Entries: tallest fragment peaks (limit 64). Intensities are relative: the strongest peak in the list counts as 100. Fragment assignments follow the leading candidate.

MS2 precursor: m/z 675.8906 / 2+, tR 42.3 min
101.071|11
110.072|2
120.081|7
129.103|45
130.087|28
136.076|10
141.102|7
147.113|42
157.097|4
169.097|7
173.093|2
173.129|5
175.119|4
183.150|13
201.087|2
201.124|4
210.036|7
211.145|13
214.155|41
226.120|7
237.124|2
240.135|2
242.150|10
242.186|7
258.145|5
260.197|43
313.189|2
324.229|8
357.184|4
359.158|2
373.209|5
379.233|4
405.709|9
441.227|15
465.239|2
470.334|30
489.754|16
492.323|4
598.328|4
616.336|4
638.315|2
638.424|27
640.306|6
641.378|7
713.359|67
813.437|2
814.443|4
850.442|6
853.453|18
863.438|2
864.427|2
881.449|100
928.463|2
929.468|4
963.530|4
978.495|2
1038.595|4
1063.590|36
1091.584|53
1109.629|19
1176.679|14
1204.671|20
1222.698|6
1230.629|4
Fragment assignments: 881.449: b8 | 713.359: b6 | 1091.584: b10 | 129.103: y1-H2O | 260.197: y2 | 147.113: y1 | 214.155: a2 | 1063.590: a10 | 470.334: y4 | 130.087: y1-NH3 | 638.424: y6 | 1204.671: b11 | 1109.629: y10 | 853.453: a8 | 489.754: b9 2+ | 441.227: b8 2+ | 1176.679: a11 | 211.145: PI internal | 183.150: PI-CO internal | 101.071: a1 | 242.150: b2 | 405.709: b7 2+ | 324.229: PIL internal | 141.102: PA-CO internal | 242.186: y2-H2O | 169.097: PA internal | 357.184: b6 2+ | 598.328: b5 | 379.233: PAPI internal | 1038.595: y9 | 173.093: AE-CO internal | 313.189: b3 | 863.438: b8-H2O | 864.427: b8-NH3 | 978.495: b9 | 201.087: AE internal
Proposed peptide: (cam)-ALAERDPAPILK, 0.70; else other, 0.30
Precursor neutral mass: 1349.767 Da

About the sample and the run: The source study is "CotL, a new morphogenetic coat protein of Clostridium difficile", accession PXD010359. Taxon: Clostridioides difficile 630. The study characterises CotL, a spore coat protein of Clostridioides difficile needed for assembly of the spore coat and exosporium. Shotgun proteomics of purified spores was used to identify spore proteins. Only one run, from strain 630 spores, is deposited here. Experimental condition: strain: 630; material: spores; extract: total spore proteins, urea 8 M. Protease for the digest: trypsin. Recorded with HCD fragmentation (instrument: Q Exactive HF).